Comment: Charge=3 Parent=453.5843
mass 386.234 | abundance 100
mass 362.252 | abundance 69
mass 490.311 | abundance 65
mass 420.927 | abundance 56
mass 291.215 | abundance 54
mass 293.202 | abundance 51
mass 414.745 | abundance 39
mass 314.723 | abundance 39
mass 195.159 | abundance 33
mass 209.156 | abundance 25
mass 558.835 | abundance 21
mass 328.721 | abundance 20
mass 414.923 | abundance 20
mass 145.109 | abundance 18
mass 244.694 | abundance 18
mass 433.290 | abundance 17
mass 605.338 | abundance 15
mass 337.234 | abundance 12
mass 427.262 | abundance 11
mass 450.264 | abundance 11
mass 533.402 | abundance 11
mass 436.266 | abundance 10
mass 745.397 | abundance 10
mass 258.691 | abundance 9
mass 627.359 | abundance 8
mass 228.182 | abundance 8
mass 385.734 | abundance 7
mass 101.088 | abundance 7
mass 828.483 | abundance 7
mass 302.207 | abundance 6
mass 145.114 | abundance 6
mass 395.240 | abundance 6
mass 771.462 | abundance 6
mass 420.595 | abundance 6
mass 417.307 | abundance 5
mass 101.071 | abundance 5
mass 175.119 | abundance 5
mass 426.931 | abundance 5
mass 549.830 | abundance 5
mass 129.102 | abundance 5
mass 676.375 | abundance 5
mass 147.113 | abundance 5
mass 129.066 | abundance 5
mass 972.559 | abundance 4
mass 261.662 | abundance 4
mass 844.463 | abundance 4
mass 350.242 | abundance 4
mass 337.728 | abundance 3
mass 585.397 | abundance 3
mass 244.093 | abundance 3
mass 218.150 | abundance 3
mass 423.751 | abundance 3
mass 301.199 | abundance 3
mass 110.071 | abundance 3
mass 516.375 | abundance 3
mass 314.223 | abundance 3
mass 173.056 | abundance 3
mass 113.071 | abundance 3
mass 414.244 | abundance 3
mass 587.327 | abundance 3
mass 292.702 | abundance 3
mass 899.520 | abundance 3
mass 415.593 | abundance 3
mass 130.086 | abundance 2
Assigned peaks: 291.215 is y(1), 362.252 is y(2), 433.290 is y(3), 490.311 is y(4), 605.338 is y(5), 676.375 is y(6), 417.307 is b(1), 209.156 is b(1)++, 516.375 is b(2), 258.691 is b(2)++, 587.327 is y(5)-H2O, 745.397 is y(7)-H3PO4, 844.463 is y(8)-H3PO4, 585.397 is b(3)-H3PO4, 293.202 is b(3)-H3PO4++, 328.721 is b(4)-H3PO4++, 771.462 is b(5)-H3PO4, 386.234 is b(5)-H3PO4++, 828.483 is b(6)-H3PO4, 414.745 is b(6)-H3PO4++, 899.520 is b(7)-H3PO4, 450.264 is b(7)-H3PO4++, 420.927 is precursor-H3PO4+++, 101.071 is internal GA-CO, 129.066 is internal GA, 173.056 is internal DG, 244.093 is internal ADG, 145.109 is cleaved tag
Candidate: [iTRAQ4plex]-K[iTRAQ4plex]VS[Phospho]ADGAAK[iTRAQ4plex] - 99%
Modified residues: an iTRAQ 4-plex tag on the N-terminus, an iTRAQ 4-plex tag on K1, phosphorylation on S3 and an iTRAQ 4-plex tag on K9; Chemical formula: C47[13C]9H100N14[15N]3O19P; Matched intensity: 67%; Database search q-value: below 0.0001; Organism: Mus musculus; Order not fixed by the main ion series: none

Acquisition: The origin of the sample is Mus musculus. Recorded for this sample: material: primary astrocytes; extract: singly phosphorylated peptides; fraction: 2. Proteolysis was carried out with trypsin. The peptides were measured on Q Exactive.